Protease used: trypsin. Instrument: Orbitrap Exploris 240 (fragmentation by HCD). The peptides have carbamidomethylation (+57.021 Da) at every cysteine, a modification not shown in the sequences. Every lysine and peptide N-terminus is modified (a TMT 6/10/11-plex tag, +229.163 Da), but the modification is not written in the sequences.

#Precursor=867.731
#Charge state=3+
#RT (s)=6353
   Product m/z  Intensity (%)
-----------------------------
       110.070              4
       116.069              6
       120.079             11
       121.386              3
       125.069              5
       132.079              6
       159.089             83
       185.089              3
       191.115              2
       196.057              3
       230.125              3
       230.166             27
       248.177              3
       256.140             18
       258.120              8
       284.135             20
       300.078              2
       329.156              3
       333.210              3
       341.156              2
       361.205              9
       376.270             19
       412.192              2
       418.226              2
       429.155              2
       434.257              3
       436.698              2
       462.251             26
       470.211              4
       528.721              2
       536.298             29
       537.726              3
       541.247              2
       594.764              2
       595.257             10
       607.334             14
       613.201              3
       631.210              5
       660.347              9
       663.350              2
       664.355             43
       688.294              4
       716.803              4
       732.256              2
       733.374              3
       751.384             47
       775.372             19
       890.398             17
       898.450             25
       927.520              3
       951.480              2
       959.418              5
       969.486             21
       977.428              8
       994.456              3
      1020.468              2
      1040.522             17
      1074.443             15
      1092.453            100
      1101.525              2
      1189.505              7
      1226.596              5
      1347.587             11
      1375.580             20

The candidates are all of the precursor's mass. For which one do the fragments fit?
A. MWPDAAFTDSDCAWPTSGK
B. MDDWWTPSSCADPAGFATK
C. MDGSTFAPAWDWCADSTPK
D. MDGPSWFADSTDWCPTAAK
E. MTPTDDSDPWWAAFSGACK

Answer E: MTPTDDSDPWWAAFSGACK.

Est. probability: 99%
Matched peaks:
F immonium: 120.079
W immonium: 159.089
internal WA-28: 230.125
whole tag: 230.166
internal PW-28: 256.140
internal WA: 258.120
internal PW: 284.135
internal WAA: 329.156
a1: 333.210
b1: 361.205
y1: 376.270
internal PTDD: 429.155
a2: 434.257
b2: 462.251
internal PWW: 470.211
y2: 536.298
internal PWWA: 541.247
y3: 607.334
internal PTDDSD: 631.210
b4: 660.347
y4: 664.355
y5-18: 733.374
y5: 751.384
b5: 775.372
b6: 890.398
y6: 898.450
y7-18: 951.480
b7-18: 959.418
y7: 969.486
b7: 977.428
y8: 1040.522
b8-18: 1074.443
b8: 1092.453
b9: 1189.505
y9: 1226.596
a10: 1347.587
b10: 1375.580